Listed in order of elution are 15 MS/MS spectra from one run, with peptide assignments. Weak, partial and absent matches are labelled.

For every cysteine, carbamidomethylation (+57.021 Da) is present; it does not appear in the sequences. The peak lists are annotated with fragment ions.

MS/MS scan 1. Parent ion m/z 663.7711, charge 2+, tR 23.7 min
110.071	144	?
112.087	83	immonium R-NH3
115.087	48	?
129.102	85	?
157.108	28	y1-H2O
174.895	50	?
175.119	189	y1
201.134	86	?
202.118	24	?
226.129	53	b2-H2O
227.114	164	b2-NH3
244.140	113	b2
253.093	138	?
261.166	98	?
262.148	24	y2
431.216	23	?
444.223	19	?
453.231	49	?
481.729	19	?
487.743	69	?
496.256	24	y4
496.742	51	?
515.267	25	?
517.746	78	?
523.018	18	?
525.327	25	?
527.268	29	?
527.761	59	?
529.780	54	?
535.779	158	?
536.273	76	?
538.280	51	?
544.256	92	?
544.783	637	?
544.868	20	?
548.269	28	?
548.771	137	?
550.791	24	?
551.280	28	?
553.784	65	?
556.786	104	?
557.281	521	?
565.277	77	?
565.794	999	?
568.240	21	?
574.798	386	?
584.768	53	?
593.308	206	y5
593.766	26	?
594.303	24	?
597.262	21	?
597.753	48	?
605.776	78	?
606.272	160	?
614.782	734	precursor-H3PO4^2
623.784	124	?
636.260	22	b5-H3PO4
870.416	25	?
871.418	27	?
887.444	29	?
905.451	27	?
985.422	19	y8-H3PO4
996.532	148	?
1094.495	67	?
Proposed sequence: SRS[Phospho]RS[Phospho]PAYSR [fair, 65%]; S[Phospho]RSRS[Phospho]PAYSR [speculative, 25%]
The fragments leave the site open.
Protein match: Cyclin-dependent kinase 12 (CDK12, Q9NYV4)
Residues: 355-364
Species: Homo sapiens

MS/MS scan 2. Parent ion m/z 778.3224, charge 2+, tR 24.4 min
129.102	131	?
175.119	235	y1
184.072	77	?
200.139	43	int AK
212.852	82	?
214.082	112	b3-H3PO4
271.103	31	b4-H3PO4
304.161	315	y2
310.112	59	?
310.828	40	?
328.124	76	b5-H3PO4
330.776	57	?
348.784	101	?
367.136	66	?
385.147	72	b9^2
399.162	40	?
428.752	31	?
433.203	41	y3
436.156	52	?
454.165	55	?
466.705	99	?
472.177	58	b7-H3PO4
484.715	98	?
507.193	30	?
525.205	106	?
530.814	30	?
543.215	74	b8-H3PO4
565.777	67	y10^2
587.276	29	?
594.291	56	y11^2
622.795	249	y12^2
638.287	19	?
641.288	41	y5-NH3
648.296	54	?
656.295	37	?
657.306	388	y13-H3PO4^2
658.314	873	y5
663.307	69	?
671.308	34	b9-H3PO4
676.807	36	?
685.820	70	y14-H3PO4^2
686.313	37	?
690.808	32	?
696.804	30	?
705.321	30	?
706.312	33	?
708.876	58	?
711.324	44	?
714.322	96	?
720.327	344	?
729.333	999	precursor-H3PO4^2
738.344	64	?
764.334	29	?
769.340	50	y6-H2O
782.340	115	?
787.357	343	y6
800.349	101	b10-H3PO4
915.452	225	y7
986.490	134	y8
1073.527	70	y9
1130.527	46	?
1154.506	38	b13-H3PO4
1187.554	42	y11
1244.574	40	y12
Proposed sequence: SGS[Phospho]GGGSAKEPQEER [firm, 98%]
PTMs: phosphorylation on S3
Protein match: Serine/threonine-protein kinase WNK1 (WNK1, Q9H4A3)
Residues: 183-197
Species: Homo sapiens
Order not shown by the fragments: S1-S3, P11-Q12

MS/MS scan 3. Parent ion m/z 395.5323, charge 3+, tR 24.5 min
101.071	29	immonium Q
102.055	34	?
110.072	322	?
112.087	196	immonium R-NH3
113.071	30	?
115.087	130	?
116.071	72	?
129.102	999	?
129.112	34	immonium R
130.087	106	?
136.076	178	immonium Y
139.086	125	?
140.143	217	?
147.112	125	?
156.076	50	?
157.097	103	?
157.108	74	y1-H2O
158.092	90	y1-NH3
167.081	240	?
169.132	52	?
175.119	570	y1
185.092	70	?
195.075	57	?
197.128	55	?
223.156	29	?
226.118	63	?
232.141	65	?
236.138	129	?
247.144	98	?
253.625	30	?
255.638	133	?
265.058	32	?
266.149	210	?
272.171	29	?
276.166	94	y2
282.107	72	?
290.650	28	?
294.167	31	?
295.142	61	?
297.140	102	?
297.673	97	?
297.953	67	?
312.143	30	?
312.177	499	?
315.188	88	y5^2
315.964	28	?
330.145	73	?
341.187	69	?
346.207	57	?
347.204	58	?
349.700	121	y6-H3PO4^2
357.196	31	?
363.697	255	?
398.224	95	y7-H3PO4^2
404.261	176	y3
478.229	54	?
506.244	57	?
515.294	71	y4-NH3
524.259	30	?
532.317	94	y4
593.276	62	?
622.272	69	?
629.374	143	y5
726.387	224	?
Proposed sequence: KYPS[Phospho]PQKTR [firm, 98%]
PTMs: phosphorylation on S4
Protein match: RNA-binding protein 27 (RBM27, Q9P2N5)
Residues: 117-125
Species: Homo sapiens
Order not shown by the fragments: K1-S4

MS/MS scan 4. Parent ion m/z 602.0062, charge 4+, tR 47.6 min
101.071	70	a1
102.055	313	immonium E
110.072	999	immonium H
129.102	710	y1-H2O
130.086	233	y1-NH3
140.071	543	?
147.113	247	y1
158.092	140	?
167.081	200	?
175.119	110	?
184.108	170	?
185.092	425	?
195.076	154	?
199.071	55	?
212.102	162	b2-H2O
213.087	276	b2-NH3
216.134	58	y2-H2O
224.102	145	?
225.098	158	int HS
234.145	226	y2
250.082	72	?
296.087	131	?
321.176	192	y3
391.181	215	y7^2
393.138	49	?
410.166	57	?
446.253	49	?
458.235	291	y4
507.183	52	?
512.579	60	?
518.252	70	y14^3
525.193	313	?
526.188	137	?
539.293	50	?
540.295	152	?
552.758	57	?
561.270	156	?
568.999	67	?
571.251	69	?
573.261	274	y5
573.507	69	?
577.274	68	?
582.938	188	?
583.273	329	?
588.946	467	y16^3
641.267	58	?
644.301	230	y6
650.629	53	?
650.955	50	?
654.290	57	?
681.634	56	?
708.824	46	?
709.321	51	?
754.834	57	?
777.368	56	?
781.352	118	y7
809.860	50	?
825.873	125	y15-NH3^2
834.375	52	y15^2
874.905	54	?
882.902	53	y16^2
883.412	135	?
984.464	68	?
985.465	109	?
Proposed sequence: QTES[Phospho]DPDADRTTLNHADHSSK [fair, 75%]; QT[Phospho]ESDPDADRTTLNHADHSSK [speculative, 10%]; QTESDPDADRTT[Phospho]LNHADHSSK [speculative, 10%]; QTESDPDADRT[Phospho]TLNHADHSSK [speculative, 5%]
The fragments leave the site open.
Protein match: EH domain-binding protein 1 (EHBP1, Q8NDI1)
Residues: 784-804
Species: Homo sapiens

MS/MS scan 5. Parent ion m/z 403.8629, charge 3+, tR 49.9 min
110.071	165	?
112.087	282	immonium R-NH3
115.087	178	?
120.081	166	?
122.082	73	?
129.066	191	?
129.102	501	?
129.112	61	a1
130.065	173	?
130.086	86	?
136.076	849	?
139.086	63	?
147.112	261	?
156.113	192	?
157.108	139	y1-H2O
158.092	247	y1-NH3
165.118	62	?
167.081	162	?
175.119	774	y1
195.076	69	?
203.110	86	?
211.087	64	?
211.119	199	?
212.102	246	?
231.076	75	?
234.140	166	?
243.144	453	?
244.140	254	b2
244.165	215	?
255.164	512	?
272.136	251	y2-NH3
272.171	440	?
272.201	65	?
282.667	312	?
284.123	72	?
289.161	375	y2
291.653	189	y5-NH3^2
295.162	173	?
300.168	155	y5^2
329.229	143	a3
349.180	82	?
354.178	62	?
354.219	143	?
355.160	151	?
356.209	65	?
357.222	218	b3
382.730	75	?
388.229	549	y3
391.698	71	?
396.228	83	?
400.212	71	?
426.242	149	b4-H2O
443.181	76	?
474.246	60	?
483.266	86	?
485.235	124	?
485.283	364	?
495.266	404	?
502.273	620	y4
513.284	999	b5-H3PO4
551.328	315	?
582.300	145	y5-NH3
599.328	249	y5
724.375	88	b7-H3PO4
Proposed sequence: RSISS[Phospho]PNVNR [tentative, 55%]; RSIS[Phospho]SPNVNR [tentative, 45%]
The fragments leave the site open.
Protein match: Kinesin-like protein KIF13B (KIF13B, Q9NQT8)
Residues: 1378-1387
Species: Homo sapiens

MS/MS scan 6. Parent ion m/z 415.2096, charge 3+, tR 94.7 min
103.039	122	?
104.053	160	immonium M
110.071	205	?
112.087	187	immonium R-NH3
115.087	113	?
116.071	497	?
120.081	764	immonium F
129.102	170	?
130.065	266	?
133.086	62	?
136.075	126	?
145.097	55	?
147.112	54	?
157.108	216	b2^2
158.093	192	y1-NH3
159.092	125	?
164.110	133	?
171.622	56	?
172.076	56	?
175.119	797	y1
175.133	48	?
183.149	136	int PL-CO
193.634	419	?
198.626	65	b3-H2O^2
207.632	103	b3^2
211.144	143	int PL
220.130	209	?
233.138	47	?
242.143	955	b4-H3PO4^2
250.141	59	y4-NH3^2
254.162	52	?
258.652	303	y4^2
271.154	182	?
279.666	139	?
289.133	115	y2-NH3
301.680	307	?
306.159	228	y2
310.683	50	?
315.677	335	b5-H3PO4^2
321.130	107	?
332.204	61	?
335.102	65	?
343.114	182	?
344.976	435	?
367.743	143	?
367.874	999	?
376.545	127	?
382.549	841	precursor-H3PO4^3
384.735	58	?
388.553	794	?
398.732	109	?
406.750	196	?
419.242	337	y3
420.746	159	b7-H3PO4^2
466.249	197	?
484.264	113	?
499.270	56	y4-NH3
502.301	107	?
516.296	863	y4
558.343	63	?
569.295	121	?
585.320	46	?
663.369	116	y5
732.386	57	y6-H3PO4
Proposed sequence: RRTS[Phospho]FPLMR [fair, 75%]; RRT[Phospho]SFPLMR [speculative, 20%]
The fragments leave the site open.
Protein match: SUN domain-containing ossification factor (SUCO, Q9UBS9)
Residues: 1070-1078
Species: Homo sapiens

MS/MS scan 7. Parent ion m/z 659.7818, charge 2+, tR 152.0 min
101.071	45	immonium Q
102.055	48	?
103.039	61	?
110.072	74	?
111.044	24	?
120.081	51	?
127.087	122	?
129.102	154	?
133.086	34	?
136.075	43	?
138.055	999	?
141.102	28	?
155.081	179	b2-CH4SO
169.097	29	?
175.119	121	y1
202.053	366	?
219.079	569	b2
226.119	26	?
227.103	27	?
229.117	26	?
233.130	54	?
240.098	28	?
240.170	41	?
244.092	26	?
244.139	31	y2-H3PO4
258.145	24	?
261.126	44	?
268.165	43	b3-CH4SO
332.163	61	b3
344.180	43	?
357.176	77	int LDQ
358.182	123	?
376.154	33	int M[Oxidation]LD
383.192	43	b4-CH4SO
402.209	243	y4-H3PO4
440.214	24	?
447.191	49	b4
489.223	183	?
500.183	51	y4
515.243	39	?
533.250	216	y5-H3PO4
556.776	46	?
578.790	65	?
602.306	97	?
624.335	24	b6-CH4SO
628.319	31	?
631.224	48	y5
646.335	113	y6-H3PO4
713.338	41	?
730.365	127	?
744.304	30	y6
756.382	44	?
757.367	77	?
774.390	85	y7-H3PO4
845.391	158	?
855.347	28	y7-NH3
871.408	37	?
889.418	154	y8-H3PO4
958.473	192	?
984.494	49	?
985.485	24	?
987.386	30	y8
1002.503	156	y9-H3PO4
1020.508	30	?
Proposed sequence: AM[Oxidation]LDQLMGTS[Phospho]R [good, 90%]; AM[Oxidation]LDQLMGT[Phospho]SR [speculative, 5%]
The fragments leave the site open.
PTMs: oxidation on M2 and phosphorylation on S10
Protein match: Putative RNA-binding protein Luc7-like 2 (LUC7L2, Q9Y383)
Residues: 9-19
Species: Homo sapiens
Order not shown by the fragments: A1-M2, G8-S10

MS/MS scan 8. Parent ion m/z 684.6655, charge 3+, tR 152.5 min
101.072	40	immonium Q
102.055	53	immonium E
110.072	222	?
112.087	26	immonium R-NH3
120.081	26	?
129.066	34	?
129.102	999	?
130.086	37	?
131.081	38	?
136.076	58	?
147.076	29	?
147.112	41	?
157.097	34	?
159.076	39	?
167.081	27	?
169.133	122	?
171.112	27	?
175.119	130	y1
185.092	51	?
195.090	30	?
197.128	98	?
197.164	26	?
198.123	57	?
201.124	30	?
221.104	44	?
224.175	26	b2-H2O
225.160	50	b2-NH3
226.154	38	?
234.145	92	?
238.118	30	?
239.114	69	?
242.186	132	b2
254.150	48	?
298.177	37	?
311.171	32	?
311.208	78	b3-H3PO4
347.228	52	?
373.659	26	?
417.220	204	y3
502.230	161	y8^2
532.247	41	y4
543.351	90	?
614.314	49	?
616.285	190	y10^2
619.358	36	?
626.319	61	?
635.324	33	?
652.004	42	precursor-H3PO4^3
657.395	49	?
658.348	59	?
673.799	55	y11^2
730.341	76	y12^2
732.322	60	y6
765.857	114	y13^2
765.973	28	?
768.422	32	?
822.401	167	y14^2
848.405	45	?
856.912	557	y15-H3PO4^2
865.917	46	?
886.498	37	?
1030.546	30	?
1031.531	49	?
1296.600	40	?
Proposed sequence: LKS[Phospho]LALDIDRDAEDQNR [firm, 99%]
PTMs: phosphorylation on S3
Protein match: BET1-like protein (BET1L, Q9NYM9)
Residues: 35-51
Species: Homo sapiens
Order not shown by the fragments: L1-K2, I8-D9, R10-D11, A12-E13, Q15-N16

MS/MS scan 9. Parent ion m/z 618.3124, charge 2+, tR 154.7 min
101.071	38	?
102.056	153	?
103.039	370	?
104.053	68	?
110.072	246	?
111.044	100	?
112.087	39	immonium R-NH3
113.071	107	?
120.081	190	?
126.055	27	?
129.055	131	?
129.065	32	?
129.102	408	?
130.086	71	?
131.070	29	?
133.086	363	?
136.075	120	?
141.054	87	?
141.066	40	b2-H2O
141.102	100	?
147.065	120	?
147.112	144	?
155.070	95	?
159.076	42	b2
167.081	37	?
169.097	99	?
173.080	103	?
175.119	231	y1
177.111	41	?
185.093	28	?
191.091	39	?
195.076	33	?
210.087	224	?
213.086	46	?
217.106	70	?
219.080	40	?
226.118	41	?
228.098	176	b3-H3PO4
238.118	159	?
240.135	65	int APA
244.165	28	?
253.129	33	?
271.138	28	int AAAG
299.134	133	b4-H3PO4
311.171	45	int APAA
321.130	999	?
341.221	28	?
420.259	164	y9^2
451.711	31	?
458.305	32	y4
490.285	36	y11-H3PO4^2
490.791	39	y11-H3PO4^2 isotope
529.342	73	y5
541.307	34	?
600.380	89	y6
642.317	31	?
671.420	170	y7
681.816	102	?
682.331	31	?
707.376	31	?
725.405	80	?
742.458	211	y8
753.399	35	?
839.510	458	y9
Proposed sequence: ASS[Phospho]APAAAAGLLR [good, 95%]
PTMs: phosphorylation on S3
Protein match: Mitogen-activated protein kinase kinase kinase 1 (MAP3K1, Q13233)
Residues: 33-45
Species: Homo sapiens
Order not shown by the fragments: A1-S2, S3-A4, G10-L12

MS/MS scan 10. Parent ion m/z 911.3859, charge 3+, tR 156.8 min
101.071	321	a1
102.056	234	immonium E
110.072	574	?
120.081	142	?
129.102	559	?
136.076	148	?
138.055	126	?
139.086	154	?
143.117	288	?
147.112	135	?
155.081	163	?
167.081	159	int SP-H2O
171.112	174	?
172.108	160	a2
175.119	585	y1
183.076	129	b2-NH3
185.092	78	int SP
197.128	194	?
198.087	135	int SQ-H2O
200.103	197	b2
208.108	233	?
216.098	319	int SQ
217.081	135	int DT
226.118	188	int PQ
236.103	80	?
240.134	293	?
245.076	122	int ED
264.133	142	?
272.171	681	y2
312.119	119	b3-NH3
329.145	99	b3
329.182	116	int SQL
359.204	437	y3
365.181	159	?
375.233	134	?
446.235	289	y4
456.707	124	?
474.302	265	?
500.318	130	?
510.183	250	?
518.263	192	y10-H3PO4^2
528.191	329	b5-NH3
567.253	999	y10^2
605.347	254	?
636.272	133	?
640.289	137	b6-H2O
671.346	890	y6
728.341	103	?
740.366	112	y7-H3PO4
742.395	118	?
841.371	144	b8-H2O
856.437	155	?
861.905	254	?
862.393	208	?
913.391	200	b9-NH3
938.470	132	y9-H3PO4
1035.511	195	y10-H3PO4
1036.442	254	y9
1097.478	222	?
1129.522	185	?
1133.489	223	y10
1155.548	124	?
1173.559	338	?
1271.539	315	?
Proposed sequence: QAEDTISNASSQLSS[Phospho]PPTS[Phospho]PQSSPR [tentative, 40%]; QAEDTISNASSQLS[Phospho]SPPTS[Phospho]PQSSPR [speculative, 20%]; QAEDTISNASS[Phospho]QLSSPPTS[Phospho]PQSSPR [speculative, 10%]; QAEDTISNAS[Phospho]SQLSSPPTS[Phospho]PQSSPR [speculative, 5%]; none of these [speculative, 25%]
The fragments leave the site open.

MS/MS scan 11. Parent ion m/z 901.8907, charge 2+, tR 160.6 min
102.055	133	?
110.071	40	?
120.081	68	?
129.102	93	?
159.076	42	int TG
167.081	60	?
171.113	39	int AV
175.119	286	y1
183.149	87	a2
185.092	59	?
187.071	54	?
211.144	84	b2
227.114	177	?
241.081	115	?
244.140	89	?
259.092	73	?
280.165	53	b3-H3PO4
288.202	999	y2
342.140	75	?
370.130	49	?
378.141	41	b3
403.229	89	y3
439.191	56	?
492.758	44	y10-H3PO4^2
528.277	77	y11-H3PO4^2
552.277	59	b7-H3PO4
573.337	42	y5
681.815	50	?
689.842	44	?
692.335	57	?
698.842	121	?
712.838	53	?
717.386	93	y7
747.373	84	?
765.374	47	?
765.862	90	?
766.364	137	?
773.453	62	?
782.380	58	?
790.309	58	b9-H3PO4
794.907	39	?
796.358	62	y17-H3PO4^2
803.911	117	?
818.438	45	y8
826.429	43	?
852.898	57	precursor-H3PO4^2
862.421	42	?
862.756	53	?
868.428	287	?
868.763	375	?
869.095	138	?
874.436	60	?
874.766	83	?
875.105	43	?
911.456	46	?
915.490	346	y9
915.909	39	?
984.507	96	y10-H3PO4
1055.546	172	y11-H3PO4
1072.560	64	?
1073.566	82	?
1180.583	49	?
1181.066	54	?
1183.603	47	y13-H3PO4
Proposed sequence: LPS[Phospho]GSGAAS[Phospho]PTGSAVDIR [fair, 80%]; LPSGS[Phospho]GAAS[Phospho]PTGSAVDIR [speculative, 15%]
The fragments leave the site open.
Protein match: Neuroblast differentiation-associated protein AHNAK (AHNAK, Q09666)
Residues: 208-225
Species: Homo sapiens

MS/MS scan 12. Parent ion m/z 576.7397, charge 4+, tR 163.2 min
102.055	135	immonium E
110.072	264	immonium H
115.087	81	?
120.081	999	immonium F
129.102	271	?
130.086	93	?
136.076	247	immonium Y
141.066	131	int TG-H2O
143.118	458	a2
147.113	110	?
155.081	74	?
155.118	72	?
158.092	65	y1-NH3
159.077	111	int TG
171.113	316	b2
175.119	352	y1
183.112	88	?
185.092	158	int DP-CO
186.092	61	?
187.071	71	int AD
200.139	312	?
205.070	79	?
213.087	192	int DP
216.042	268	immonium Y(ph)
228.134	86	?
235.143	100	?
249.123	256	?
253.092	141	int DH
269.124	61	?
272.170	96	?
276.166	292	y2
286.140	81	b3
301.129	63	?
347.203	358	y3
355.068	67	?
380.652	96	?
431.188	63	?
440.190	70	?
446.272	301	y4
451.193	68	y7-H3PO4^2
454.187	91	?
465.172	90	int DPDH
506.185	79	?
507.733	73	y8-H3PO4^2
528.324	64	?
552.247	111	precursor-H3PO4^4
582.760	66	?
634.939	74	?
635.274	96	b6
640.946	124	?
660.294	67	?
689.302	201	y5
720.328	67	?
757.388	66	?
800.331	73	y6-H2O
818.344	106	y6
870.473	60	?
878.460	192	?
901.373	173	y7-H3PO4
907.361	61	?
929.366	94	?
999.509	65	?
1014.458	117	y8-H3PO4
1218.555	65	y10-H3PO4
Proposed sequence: VADPDHDHTGFLT[Phospho]EY[Phospho]VATR [firm, 99%]
PTMs: phosphorylation on T13 and phosphorylation on Y15
Protein match: Mitogen-activated protein kinase 1 (MAPK1, P28482)
Residues: 173-191
Species: Homo sapiens
Order not shown by the fragments: V1-A2, P4-H6, D7-T13

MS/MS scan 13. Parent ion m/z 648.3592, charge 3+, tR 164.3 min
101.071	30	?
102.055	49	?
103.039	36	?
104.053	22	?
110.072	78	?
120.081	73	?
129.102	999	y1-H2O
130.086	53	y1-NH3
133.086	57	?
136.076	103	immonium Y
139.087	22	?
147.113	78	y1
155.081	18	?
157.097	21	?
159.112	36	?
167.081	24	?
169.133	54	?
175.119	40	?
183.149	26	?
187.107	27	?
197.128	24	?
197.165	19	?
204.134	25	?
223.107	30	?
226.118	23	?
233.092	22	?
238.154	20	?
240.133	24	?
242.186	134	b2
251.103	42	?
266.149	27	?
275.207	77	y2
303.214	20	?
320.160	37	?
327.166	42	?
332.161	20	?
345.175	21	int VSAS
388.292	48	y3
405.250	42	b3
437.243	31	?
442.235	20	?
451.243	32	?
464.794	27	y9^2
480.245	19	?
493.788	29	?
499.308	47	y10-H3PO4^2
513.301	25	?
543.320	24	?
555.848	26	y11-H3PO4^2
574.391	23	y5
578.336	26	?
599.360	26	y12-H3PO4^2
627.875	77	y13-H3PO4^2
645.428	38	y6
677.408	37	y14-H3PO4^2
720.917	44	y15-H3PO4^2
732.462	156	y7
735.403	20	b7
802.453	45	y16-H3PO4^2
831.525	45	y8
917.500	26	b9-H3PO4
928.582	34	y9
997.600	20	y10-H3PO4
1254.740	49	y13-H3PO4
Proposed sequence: IKYSVGSLS[Phospho]PVSASVLKK [firm, 99%]
PTMs: phosphorylation on S9
Protein match: Protein DBF4 homolog A (DBF4, Q9UBU7)
Residues: 351-368
Species: Homo sapiens
Order not shown by the fragments: I1-K2, S4-S7, L8-S9, S14-V15

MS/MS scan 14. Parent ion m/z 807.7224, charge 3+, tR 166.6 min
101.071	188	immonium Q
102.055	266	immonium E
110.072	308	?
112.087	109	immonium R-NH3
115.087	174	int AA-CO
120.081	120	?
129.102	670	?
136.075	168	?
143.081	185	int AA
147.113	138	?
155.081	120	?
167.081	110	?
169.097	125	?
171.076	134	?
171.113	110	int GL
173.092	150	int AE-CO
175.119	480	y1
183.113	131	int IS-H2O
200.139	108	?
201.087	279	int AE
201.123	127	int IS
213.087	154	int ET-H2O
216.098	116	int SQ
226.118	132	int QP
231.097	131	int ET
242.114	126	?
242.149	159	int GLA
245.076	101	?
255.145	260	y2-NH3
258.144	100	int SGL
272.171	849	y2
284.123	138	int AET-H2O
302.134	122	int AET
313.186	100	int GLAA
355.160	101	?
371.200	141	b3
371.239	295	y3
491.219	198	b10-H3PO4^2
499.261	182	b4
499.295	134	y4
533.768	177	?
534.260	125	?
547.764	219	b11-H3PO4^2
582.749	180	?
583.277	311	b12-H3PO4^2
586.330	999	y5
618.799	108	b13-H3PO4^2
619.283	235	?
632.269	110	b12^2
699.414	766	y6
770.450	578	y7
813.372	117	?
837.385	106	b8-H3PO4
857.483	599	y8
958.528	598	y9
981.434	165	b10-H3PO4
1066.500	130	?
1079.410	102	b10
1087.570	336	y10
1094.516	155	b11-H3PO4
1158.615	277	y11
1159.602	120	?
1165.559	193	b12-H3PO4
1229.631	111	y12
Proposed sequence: VDRQPS[Phospho]GDSGLAAETSAISQVPR [good, 85%]; VDRQPSGDS[Phospho]GLAAETSAISQVPR [speculative, 10%]
The fragments leave the site open.
PTMs: phosphorylation on S6
Protein match: Isoform 2 of B-cell CLL/lymphoma 7 protein family member A (BCL7A, Q4VC05-2)
Residues: 168-190
Species: Homo sapiens
Order not shown by the fragments: V1-R3, P5-G10

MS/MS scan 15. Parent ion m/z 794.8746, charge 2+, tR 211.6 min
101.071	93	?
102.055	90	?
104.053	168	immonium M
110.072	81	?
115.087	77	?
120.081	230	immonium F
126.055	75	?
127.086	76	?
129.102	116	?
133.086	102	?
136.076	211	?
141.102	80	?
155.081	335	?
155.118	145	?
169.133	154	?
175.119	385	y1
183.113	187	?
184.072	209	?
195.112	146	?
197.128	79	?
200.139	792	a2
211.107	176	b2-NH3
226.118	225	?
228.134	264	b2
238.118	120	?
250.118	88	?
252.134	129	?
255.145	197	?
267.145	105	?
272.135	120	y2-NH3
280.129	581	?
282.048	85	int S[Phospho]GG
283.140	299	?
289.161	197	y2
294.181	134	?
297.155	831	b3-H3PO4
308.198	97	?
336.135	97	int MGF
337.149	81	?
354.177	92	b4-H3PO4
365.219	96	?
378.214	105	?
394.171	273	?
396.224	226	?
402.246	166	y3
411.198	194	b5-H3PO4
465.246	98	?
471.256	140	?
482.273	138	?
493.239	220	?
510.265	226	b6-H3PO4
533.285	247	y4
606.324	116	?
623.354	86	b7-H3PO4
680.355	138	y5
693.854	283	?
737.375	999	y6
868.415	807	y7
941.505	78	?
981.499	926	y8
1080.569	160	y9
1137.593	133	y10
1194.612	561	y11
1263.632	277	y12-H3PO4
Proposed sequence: NLS[Phospho]GGVLMGFMLNR [firm, 99%]
PTMs: phosphorylation on S3
Protein match: C-myc promoter-binding protein (DENND4A, Q7Z401)
Residues: 1033-1046
Species: Homo sapiens
Order not shown by the fragments: N1-L2

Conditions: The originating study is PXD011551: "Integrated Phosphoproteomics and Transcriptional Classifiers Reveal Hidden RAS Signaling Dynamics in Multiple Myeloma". The analysed material came from Homo sapiens. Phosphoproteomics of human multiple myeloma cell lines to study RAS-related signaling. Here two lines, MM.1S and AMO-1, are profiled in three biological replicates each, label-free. Conditions of this sample: health: multiple myeloma; strain: AMO-1; extract: phosphopeptide enrichment (Fe3+-IMAC). The peptides result from digestion with trypsin. Mass spectrometer Q Exactive Plus, fragmentation HCD.